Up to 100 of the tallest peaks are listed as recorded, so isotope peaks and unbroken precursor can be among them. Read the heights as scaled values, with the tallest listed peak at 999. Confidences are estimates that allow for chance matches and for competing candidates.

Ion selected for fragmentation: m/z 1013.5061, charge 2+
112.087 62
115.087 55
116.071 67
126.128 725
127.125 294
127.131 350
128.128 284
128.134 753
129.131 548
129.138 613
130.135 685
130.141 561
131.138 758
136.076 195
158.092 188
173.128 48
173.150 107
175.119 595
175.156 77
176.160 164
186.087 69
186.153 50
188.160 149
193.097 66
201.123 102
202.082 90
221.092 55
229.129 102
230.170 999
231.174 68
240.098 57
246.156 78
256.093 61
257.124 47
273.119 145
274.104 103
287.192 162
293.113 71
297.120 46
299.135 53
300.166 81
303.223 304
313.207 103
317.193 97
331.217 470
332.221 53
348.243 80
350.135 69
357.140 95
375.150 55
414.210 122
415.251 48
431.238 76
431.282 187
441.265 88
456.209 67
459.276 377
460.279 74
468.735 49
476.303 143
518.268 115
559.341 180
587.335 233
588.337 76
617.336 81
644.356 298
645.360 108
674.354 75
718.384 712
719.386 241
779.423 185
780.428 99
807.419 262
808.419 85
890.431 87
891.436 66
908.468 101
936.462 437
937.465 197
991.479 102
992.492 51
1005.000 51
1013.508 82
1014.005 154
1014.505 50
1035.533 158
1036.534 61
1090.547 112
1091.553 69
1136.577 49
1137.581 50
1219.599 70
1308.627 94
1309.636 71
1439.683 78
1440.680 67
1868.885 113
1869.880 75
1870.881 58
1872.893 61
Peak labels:
mz,ion
175.12,y(1) +R
246.16,y(2) +A
317.19,y(3) +A
431.24,y(4) +N
518.27,y(5) +S
617.34,y(6) +V
718.38,y(7) +T
890.43,y(9) +GD
991.48,y(10) +T
1090.55,y(11) +V
1219.60,y(12) +E
1439.68,y(14) +GY
331.22,b(1) +(+229.16)-T
459.28,b(2) +Q
587.34,b(3) +Q
644.36,b(4) +G
807.42,b(5) +Y
936.46,b(6) +E
1035.53,b(7) +V
1136.58,b(8) +T
1308.63,b(10) +GD
158.09,y(1)-NH3
229.13,y(2)-NH3
300.17,y(3)-NH3
414.21,y(4)-NH3
441.27,b(2)-H2O
303.22,a(1)
431.28,a(2)
559.34,a(3)
779.42,a(5)
908.47,a(6)
1005.00,precursor-NH3++
1013.51,precursor++
173.13,int. VT-CO
186.09,int. QG
193.10,int. GY-CO
201.12,int. VT
202.08,int. SN
221.09,int. GY
256.09,int. TGD-H2O
257.12,int. QQ
273.12,int. SNA
274.10,int. TGD
293.11,int. YE
350.14,int. GYE
375.15,int. TGDT
112.09,immonium R-NH3
136.08,immonium Y
230.17,cleaved tag
126.13,reporter ion
127.13,reporter ion
127.13,reporter ion
128.13,reporter ion
128.13,reporter ion
129.13,reporter ion
129.14,reporter ion
130.14,reporter ion
130.14,reporter ion
131.14,reporter ion
231.17,cleaved tag M+1
332.22,b(1) M+1
460.28,b(2) M+1
588.34,b(3) M+1
645.36,b(4) M+1
719.39,y(7) M+1
780.43,a(5) M+1
808.42,b(5) M+1
891.44,y(9) M+1
937.47,b(6) M+1
1014.01,precursor++ M+1
1014.51,precursor++ M+2
1036.53,b(7) M+1
1091.55,y(11) M+1
1137.58,b(8) M+1
1309.64,b(10) M+1
1440.68,y(14) M+1
Rank 1: (+229.16)-TQQGYEVTGDTVSNAAR (0.99)
PTMs: a TMT 6/10/11-plex tag on the N-terminus; Formula: C81[13C]4H137N24[15N]O32; Explained intensity: 89%; Bond coverage: 15 of 16; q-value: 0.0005; Protein match: Seed biotin-containing protein sbp65 (KIW84_057597, A0A9D4X2N1); Protein positions: 225-241; Species: Pisum sativum; Measured neutral mass: 2024.998 Da

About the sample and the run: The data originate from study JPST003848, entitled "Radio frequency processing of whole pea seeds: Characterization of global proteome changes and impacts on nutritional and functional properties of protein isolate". Source organism: Lathyrus oleraceus subsp. oleraceus. Experimental condition: material: seed protein isolate. Enzyme used for proteolysis: trypsin. Run on Q Exactive, fragmented with HCD.